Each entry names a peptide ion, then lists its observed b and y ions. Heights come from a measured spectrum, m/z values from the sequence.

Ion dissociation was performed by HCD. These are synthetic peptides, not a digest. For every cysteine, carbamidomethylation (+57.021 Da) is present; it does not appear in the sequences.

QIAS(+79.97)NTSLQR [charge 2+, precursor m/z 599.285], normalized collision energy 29
175.119 78 y1
242.150 59 b2
303.178 63 y2
313.187 11 b3
416.262 50 y3
503.294 100 y4
604.341 90 y5
718.384 47 y6
885.383 31 y7
956.420 56 y8
1069.504 13 y9

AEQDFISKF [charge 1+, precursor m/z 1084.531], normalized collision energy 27
201.087 9 b2
294.181 12 y2
329.146 16 b3
381.213 31 y3
444.173 44 b4
494.297 26 y4
591.241 100 b5
641.366 24 y5
704.325 46 b6
756.393 12 y6
791.357 20 b7
884.451 16 y7
919.452 13 b8
1013.494 3 y8

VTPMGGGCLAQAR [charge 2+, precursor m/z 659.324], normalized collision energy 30
175.119 2 y1
201.123 4 b2
246.156 2 y2
374.215 3 y3
445.252 4 y4
510.739 5 y10++
559.266 100 y11++
609.790 6 y12++
718.366 3 y6
775.388 4 y7
832.409 8 y8
889.431 52 y9
1020.471 18 y10
1117.524 17 y11

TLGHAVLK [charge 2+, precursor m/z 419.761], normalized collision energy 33
147.113 57 y1
215.139 19 b2
260.197 21 y2
272.160 2 b3
284.184 17 y5++
290.166 6 b6++
312.695 25 y6++
359.265 17 y3
369.237 22 y7++
409.219 8 b4
430.302 31 y4
480.257 23 b5
567.361 13 y5
579.325 18 b6
624.383 100 y6
692.409 3 b7
737.467 9 y7

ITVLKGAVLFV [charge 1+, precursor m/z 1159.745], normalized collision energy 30
215.139 18 b2
314.207 60 b3
427.292 50 b4
555.386 15 b5
612.408 47 b6
683.445 100 b7
733.461 35 y7
782.513 98 b8
846.545 13 y8
895.598 67 b9
1042.666 33 b10

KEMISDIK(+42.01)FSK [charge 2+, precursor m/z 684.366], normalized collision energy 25
147.113 18 y1
234.145 23 y2
258.145 17 b2
381.213 25 y3
389.185 20 b3
494.263 2 b8++
502.269 34 b4
551.319 16 y4
589.301 3 b5
611.313 3 b10++
664.403 33 y5
704.328 27 b6
779.430 18 y6
817.412 10 b7
866.462 91 y7
979.546 44 y8
987.518 19 b8
1110.586 100 y9
1134.586 20 b9
1221.618 17 b10
1239.629 89 y10

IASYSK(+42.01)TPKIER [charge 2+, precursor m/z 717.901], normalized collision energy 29
175.119 11 y1
185.128 19 b2
272.160 19 b3
304.162 8 y2
417.246 2 y3
457.277 4 y7++
500.793 21 y8++
522.256 2 b5
582.325 35 y9++
625.841 100 y10++
642.393 56 y5
661.359 50 y11++
743.441 40 y6
793.409 2 b7
913.547 26 y7
1000.579 58 y8
1131.641 1 b10
1163.642 14 y9
1250.674 29 y10
1260.683 7 b11
1321.711 7 y11

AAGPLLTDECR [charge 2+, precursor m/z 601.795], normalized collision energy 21
143.081 5 b2
175.119 2 y1
200.103 3 b3
297.156 2 b4
335.150 4 y2
410.240 12 b5
453.721 1 y7++
464.192 5 y3
502.247 53 y8++
523.324 31 b6
530.758 100 y9++
566.277 8 y10++
579.219 12 y4
624.372 3 b7
680.267 60 y5
793.351 25 y6
868.441 2 b9
906.435 7 y7
1003.488 5 y8
1060.509 9 y9

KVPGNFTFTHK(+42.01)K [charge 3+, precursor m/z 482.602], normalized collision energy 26
147.113 2 y1
228.171 6 b2
278.166 1 y4++
317.218 4 y2
351.700 2 y5++
402.224 2 y6++
454.277 4 y3
475.758 1 y7++
496.288 2 b5
532.780 2 y8++
555.325 7 y4
561.291 4 y9++
609.817 100 y10++
643.356 3 b6
659.351 7 y11++
702.393 9 y5
744.404 1 b7
803.441 6 y6
950.509 2 y7
1064.552 1 y8
1121.574 2 y9

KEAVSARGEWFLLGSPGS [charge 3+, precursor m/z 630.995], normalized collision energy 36
106.050 8 y1
163.071 2 y2
258.145 5 b2
260.124 100 y3
329.182 2 b3
347.156 5 y4
428.250 1 b4
464.746 2 b9++
515.282 1 b5
517.262 1 y6
557.786 5 b10++
586.320 1 b6
631.320 37 b11++
687.862 26 b12++
742.421 2 b7
744.404 7 b13++
772.915 6 b14++
816.431 5 b15++
928.485 1 b9
1114.564 1 b10
1261.632 2 b11

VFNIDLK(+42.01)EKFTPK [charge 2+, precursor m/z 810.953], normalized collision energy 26
147.113 4 y1
244.166 97 y2
247.144 31 b2
345.213 31 y3
361.187 67 b3
460.266 3 y7++
474.271 16 b4
492.282 12 y4
516.808 3 y8++
574.322 7 y9++
589.298 15 b5
620.377 16 y5
630.864 14 y10++
687.885 93 y11++
689.374 3 b11++
702.382 3 b6
749.419 23 y6
761.419 63 y12++
872.488 10 b7
919.525 31 y7
1001.530 11 b8
1032.609 42 y8
1129.625 17 b9
1147.636 100 y9
1260.720 26 y10
1276.694 19 b10
1374.763 37 y11
1377.741 55 b11

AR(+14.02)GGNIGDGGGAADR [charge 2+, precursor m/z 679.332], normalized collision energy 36
175.119 78 y1
242.161 5 b2
290.146 2 y2
361.183 2 y3
432.220 2 y4
435.215 2 b10++
463.726 8 b11++
470.247 3 b5
489.242 2 y5
546.263 2 y6
583.331 3 b6
603.284 100 y7
640.353 6 b7
718.311 7 y8
755.379 93 b8
775.333 35 y9
812.401 2 b9
869.422 3 b10
888.417 8 y10
926.444 11 b11
997.481 12 b12
1002.460 5 y11
1059.481 10 y12
1068.518 6 b13
1116.503 41 y13
1183.545 44 b14

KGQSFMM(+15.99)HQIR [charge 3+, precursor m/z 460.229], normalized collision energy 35
175.119 49 y1
186.124 6 b2
277.164 45 y4++
288.203 38 y2
314.182 4 b3
350.682 8 y5++
401.214 8 b4
416.202 9 y6++
416.262 80 y3
482.212 2 b8++
489.736 8 y7++
533.252 18 y8++
546.242 3 b9++
548.283 30 b5
553.320 100 y4
602.784 2 b10++
625.792 19 y10++
679.323 20 b6
700.356 18 y5
826.359 4 b7
831.396 10 y6
978.465 3 y7
1065.497 8 y8